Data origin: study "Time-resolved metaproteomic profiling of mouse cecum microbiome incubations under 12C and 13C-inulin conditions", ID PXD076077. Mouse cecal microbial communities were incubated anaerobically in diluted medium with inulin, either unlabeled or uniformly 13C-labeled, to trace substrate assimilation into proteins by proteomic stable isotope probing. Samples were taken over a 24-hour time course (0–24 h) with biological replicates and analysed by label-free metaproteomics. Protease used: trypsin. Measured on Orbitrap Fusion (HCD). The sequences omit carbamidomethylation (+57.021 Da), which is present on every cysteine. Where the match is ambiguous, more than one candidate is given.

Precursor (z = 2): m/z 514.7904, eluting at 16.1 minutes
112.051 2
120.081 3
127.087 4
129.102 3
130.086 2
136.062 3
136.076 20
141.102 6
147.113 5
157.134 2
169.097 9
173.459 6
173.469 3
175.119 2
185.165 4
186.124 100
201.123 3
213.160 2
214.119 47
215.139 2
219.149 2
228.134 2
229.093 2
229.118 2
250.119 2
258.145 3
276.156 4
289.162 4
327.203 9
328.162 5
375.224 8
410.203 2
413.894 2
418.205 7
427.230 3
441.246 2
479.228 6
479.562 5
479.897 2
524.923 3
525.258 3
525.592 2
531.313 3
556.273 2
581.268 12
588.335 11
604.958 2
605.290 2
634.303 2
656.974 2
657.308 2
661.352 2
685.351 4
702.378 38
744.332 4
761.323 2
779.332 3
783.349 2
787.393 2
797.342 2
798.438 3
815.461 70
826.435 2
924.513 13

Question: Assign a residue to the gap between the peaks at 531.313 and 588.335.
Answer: With a residue mass of 57.021, glycine (G) matches the gap of 57.022.

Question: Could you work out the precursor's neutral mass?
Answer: 1027.566 Da, where the mass equals 2 times (m/z − 1.00728).

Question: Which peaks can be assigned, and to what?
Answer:
y1: 147.11
y2: 276.16
y3: 375.22
y5: 531.31
y6: 588.34
y7: 702.38
b2: 228.13
b3: 327.20
b4: 441.25
y1-H2O: 129.10
y1-NH3: 130.09
y2-H2O: 258.15
y7-NH3: 685.35

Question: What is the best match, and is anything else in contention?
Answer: NIVNGGVVEK
Match confidence: 0.99

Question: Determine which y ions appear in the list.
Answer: y1, y2, y3, y5, y6 and y7.

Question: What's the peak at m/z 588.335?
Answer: You are looking at y6 at m/z 588.335, which corresponds to the last 6 residues (GGVVEK), charge 1+.

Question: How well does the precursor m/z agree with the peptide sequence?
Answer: Calculated m/z: 514.7904; error: 0.0 ppm.

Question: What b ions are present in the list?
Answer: b2, b3 and b4.